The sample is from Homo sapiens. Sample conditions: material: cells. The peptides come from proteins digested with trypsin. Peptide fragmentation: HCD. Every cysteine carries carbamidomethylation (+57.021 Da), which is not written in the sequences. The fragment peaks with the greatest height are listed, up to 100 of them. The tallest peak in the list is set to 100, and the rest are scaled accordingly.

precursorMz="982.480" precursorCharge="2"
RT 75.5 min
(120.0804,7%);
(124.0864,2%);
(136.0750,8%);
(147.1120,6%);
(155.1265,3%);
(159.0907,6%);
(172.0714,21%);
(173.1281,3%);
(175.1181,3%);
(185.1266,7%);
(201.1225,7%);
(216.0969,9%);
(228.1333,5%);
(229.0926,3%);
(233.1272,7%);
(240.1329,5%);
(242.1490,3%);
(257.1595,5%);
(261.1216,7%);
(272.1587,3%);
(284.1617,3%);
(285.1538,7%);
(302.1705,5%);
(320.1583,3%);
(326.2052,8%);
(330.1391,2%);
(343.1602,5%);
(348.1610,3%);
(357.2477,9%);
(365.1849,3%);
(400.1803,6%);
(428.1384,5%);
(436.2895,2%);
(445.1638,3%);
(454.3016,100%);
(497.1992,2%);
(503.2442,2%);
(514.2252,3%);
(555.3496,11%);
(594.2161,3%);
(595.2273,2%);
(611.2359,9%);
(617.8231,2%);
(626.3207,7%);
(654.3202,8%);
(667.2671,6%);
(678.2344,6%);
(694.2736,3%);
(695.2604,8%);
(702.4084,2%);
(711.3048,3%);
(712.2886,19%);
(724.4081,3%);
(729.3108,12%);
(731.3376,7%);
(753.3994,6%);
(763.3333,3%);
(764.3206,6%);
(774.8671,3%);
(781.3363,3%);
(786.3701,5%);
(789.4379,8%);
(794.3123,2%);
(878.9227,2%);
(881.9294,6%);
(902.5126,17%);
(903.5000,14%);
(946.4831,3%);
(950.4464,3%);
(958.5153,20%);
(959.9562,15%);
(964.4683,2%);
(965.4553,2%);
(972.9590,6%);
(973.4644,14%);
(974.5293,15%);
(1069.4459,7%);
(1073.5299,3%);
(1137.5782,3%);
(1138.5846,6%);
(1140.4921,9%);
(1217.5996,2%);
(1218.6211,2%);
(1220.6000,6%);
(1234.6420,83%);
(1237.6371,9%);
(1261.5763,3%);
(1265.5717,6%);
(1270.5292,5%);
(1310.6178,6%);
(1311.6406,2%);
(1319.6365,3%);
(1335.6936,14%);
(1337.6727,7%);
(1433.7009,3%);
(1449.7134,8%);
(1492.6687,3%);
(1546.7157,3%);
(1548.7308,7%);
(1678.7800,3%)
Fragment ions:
147.1120	y1 +K
357.2477	y3 +PI
454.3016	y4 +P
555.3496	y5 +T
702.4084	y6 +F
789.4379	y7 +S
903.5000	y8 +N
974.5293	y9 +A
1137.5782	y10 +Y
1234.6420	y11 +P
617.8231	y11²⁺
1335.6936	y12 +T
1449.7134	y13 +N
1678.7800	y15 +DN
172.0714	b2 +GN
285.1538	b3 +I
400.1803	b4 +D
514.2252	b5 +N
729.3108	b7 +NT
436.2895	y4-H2O
1217.5996	y11-NH3
1546.7157	y14-NH3
497.1992	b5-NH3
611.2359	b6-NH3
711.3048	b7-H2O
712.2886	b7-NH3
257.1595	a3
972.9590	p-H2O²⁺
973.4644	p-NH3²⁺
216.0969	int NT
228.1333	int NI
229.0926	int NN
233.1272	int PY-CO
261.1216	int PY
330.1391	int NNT
343.1602	int NID
445.1638	int DNNT
120.0804	F immonium
136.0750	Y immonium
1138.5846	y10 13C
Matches: {"GNIDNNTPYANSFTPPIK at M+1": "90%"}
Modified residues: none
Theoretical neutral mass: 1961.9483 Da
Share of listed intensity explained: 60%
Cleavages seen: 15 of 17
Protein: EGF-like repeat and discoidin I-like domain-containing protein 3 (EDIL3, O43854)
Location: 273-290
Protein's organism: Homo sapiens
Precursor neutral mass: 1962.945 Da (M+1 peak)
Residues whose order the peaks leave open: G1-N2, P16-I17